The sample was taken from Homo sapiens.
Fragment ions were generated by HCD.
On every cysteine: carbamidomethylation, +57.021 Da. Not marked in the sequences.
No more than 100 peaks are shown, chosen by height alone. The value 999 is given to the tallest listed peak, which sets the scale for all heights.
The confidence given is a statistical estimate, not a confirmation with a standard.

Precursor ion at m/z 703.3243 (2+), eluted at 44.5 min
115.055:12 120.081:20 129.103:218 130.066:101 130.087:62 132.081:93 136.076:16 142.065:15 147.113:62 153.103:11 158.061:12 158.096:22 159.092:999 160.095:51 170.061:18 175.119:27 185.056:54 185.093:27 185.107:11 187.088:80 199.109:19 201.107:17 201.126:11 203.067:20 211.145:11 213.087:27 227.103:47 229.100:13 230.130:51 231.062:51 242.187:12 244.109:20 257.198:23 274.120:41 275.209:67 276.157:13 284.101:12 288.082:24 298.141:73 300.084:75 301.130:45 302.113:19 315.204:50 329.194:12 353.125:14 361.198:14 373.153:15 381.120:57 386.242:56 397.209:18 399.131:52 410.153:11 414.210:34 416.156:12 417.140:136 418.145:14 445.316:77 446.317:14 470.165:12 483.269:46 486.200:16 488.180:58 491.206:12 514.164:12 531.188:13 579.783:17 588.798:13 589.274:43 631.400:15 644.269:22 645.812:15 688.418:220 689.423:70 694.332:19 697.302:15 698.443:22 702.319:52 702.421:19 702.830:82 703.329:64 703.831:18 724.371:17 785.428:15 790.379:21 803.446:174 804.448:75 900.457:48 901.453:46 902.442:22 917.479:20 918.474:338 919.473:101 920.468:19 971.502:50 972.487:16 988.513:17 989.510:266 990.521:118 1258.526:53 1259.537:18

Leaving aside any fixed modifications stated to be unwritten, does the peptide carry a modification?
Yes, deamidation on N5.

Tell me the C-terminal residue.
Lysine (K)

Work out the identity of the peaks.
159.092 immonium W, 918.474 y8, 989.510 y9, 688.418 y6, 129.103 y1-H2O, 803.446 y7, 417.140 b3, 990.521 y9 isotope, 919.473 y8 isotope, 445.316 y4, 804.448 y7 isotope, 689.423 y6 isotope, 275.209 y2, 703.329 precursor^2+, 147.113 y1, 130.087 y1-NH3, 488.180 b4, 399.131 b3-H2O, 160.095 immonium W isotope, 231.062 b2, 971.502 y9-H2O, 900.457 y8-H2O, 901.453 y8-H2O isotope, 301.130 GWG internal, 274.120 DW-CO internal, 288.082 N(+0.98)DG internal, 257.198 y2-H2O, 244.109 GW internal, 203.067 a2, 920.468 y8 2nd isotope, 302.113 DW internal, 703.831 precursor^2+ isotope, 579.783 y10-NH3^2+, 972.487 y9-NH3, 645.812 y11^2+, 631.400 y5, 785.428 y7-H2O, 373.153 DWA internal, 446.317 y4 isotope, 418.145 b3 isotope, 416.156 DGWG internal, 470.165 b4-H2O, 242.187 LK internal

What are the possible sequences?
DDWAN(+0.98)DGWGLKK
Confidence: 99%

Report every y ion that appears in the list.
y1, y2, y4, y5, y6, y7, y8, y9 and y11.

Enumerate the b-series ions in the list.
b2, b3 and b4.

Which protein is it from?
Calnexin (CANX, P27824), residues 448 to 459.